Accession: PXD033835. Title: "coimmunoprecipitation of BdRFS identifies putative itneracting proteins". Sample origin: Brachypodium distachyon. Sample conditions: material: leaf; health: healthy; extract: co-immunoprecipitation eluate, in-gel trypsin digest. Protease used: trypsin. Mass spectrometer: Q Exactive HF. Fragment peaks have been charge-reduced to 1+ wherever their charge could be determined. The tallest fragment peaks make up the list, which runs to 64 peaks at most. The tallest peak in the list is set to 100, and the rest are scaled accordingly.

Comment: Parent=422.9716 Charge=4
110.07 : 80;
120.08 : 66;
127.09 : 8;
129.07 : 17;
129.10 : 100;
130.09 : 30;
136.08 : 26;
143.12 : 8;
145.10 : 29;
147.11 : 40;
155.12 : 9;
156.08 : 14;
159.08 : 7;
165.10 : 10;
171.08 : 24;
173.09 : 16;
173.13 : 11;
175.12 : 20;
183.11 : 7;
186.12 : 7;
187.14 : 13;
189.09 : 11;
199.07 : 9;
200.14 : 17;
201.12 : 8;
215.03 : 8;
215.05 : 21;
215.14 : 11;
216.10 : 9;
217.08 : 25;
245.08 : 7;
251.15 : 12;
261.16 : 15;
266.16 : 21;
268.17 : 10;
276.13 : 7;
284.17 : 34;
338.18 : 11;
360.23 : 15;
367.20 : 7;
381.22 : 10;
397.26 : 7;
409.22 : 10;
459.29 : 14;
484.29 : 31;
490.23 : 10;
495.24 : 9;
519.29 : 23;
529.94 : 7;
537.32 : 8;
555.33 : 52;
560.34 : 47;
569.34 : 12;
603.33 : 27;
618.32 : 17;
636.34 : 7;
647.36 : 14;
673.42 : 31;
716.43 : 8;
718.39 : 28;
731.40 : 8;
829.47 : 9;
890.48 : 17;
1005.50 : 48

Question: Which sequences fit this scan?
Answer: TDEERKEFVASLHK
Match probability: 99%

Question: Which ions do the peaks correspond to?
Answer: 147.11 -> y1 | 284.17 -> y2 | 397.26 -> y3 | 484.29 -> y4 | 555.33 -> y5 | 529.94 -> y13+++ | 217.08 -> b2 | 129.10 -> y1-H2O | 130.09 -> y1-NH3 | 266.16 -> y2-H2O | 537.32 -> y5-H2O | 199.07 -> b2-H2O | 189.09 -> a2 | 338.18 -> internal SLH | 409.22 -> internal ASLH | 110.07 -> imm(H) | 120.08 -> imm(F)

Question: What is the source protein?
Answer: Uncharacterized protein (LOC100823444, I1GYI2), residues 147 to 160.

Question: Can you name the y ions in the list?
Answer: y1, y2, y3, y4, y5 and y13.

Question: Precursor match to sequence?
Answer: The calculated m/z equals 422.9705; accordingly, the error equals +2.6 ppm.